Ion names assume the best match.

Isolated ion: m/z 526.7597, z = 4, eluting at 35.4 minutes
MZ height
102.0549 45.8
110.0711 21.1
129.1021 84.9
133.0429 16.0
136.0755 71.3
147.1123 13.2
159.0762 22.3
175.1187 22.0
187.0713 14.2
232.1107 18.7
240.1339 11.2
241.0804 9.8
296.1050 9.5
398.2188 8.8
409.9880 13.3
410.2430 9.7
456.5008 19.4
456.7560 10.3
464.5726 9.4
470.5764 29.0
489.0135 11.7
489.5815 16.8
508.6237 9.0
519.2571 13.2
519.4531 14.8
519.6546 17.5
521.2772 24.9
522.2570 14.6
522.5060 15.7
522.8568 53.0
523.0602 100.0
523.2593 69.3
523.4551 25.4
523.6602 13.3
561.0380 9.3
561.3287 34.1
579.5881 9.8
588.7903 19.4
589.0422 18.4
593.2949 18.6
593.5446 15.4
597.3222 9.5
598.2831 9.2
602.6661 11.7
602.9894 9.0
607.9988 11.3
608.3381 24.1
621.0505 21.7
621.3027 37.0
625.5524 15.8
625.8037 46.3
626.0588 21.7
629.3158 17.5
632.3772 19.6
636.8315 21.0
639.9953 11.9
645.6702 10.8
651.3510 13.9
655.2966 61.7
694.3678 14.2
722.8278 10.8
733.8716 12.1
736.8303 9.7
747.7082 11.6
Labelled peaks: 147.1123 -> y1, 561.3287 -> y5, 632.3772 -> y6, 398.2188 -> y7^2+, 639.9953 -> y17^3+, 187.0713 -> b2, 655.2966 -> b12^2+, 736.8303 -> b13^2+, 129.1021 -> y1-H2O, 588.7903 -> b11-H2O^2+, 159.0762 -> a2, 522.2570 -> parent-H2O^4+, 522.5060 -> parent-NH3^4+, 102.0549 -> imm E, 136.0755 -> imm Y
Hits:
1. DATKEKAGEYTDYASQKAK (probable, 90%)
Mods: none | Formula: C90H142N24O34 | Explained intensity: 32% | Cleavages seen: 5 of 18 | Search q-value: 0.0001

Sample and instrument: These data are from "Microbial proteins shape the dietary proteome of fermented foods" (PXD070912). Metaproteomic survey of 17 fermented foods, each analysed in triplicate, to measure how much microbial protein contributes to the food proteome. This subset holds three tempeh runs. Experimental condition: material: tempeh; extract: SDS lysate, S-Trap tryptic peptides. Protein digestion was performed with trypsin. Instrument = Orbitrap Exploris 480; fragmentation = HCD.